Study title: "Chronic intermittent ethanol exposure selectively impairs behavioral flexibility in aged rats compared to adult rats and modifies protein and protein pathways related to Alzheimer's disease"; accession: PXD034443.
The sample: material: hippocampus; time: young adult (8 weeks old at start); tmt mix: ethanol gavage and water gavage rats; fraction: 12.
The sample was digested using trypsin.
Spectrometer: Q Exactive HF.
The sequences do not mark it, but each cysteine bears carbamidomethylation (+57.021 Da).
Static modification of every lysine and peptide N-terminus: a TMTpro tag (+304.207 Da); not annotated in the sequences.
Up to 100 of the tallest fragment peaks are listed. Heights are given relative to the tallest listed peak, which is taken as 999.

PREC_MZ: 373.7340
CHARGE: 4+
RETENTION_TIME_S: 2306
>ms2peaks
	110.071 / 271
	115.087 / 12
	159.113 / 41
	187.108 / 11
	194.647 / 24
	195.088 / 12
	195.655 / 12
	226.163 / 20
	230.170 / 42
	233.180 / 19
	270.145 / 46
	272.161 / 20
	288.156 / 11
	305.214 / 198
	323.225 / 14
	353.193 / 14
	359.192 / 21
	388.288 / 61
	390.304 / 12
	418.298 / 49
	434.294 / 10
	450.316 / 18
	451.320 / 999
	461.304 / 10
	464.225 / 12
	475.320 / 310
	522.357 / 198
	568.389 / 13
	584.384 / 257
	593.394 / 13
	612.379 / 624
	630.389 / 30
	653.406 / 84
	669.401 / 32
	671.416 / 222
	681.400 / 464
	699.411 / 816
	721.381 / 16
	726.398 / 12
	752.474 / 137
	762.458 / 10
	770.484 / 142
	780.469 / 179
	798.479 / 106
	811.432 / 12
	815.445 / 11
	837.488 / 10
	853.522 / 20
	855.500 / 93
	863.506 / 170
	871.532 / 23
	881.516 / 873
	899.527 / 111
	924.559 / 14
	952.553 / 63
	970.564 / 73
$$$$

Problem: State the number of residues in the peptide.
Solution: Residues: 9.

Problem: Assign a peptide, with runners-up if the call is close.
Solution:
1. LGHSVTAAK (0.99)

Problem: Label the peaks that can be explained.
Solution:
451.320  y1
226.163  y1(2+)
522.357  y2
593.394  y3
418.298  b1
475.320  b2
612.379  b3
699.411  b4
798.479  b5
899.527  b6
970.564  b7
434.294  y1-NH3
681.400  b4-H2O
780.469  b5-H2O
881.516  b6-H2O
952.553  b7-H2O
390.304  a1
584.384  a3
671.416  a4
770.484  a5
871.532  a6
159.113  int SV-CO
187.108  int SV
195.088  int GH
270.145  int SVT-H2O
272.161  int VTA
288.156  int SVT
359.192  int SVTA
110.071  imm H
305.214  whole tag

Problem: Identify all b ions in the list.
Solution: b1, b2, b3, b4, b5, b6 and b7.

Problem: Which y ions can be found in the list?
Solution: y1, y2 and y3.